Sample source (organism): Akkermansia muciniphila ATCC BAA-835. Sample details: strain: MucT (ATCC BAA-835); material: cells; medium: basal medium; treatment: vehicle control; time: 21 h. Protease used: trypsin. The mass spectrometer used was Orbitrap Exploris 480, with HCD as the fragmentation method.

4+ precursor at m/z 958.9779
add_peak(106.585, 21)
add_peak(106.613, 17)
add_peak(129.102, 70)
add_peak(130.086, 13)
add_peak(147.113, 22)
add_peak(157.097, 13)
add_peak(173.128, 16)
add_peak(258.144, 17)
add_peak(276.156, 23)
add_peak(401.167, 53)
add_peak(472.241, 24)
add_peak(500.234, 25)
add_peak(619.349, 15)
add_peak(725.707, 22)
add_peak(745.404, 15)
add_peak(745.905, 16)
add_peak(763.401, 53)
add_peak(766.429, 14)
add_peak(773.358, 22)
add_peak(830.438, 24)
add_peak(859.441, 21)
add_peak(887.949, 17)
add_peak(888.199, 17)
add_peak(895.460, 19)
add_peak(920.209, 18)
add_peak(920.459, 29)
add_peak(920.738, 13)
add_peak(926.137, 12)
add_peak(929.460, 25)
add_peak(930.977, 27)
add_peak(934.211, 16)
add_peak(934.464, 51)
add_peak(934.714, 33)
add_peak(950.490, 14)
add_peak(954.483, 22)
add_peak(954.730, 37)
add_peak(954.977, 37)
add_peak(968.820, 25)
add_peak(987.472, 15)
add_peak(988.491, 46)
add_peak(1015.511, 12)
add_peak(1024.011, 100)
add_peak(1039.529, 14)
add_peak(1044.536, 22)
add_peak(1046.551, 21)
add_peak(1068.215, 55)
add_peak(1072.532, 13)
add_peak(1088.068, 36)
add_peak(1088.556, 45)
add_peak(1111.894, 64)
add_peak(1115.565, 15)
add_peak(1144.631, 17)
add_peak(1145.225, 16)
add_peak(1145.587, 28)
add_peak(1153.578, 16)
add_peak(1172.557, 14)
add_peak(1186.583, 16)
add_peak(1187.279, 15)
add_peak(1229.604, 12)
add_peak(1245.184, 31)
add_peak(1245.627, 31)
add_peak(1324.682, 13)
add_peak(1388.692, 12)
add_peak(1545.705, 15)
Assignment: VGEDVMANLKQACADLKADAANDQTTLAERAPFVEK (confident)
Modifications: none; Elemental formula: C162H266N46O57S2; Precursor error: +1.4 ppm; Backbone bonds with an ion: 20 of 35; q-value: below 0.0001; Source protein: SSS sodium solute transporter superfamily (Amuc_0970, B2UQR7); Residues: 488-523; Organism: Akkermansia muciniphila; Precursor neutral mass: 3831.882 Da; Order not shown by the fragments: E3-D4, N8-L9, Q11-D15, A21-D23, Q24-L27, A28-A31, P32-F33
Peak annotations: {"129.102": "a2", "130.086": "y1-NH3", "147.113": "y1", "157.097": "b2", "258.144": "a3", "276.156": "y2", "401.167": "b4", "472.241": "a5", "500.234": "b5", "619.349": "y5", "725.707": "y20(3+)", "745.404": "y13(2+)", "745.905": "y13(2+) isotope", "763.401": "y21(3+)", "773.358": "b15(2+)", "895.460": "y16(2+)", "920.459": "b18-H2O(2+)", "926.137": "y26(3+)", "929.460": "b18(2+)", "930.977": "y17(2+)", "934.211": "y35(4+)", "934.464": "y35(4+) isotope", "934.714": "y35(4+) 2nd isotope", "954.483": "precursor-H2O(4+)", "954.730": "precursor-NH3(4+)", "954.977": "precursor-NH3(4+) isotope", "968.820": "y27(3+)", "988.491": "y18(2+)", "1015.511": "y19-NH3(2+)", "1024.011": "y19(2+)", "1039.529": "b10-H2O", "1044.536": "y29(3+)", "1046.551": "y9", "1068.215": "y30(3+)", "1088.068": "y20(2+)", "1111.894": "y31(3+)", "1153.578": "b33(3+)", "1172.557": "b23(2+)", "1186.583": "b34(3+)", "1229.604": "b35(3+)", "1388.692": "y26(2+)", "1545.705": "b15"}